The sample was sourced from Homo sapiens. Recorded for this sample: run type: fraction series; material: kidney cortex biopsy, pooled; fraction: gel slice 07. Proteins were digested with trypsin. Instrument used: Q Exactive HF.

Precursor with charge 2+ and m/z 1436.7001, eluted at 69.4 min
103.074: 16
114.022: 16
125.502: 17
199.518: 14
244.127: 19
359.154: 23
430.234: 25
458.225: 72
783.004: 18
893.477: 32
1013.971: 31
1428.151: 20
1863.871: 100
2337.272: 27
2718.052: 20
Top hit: DVSGVLFQYPDTEGKVEDFTELVER, weak
Fragment assignments: 244.127 [VSG internal], 359.154 [b4], 458.225 [b5], 893.477 [y7], 1013.971 [y17++], 1428.151 [prec-NH3++], 1863.871 [y16]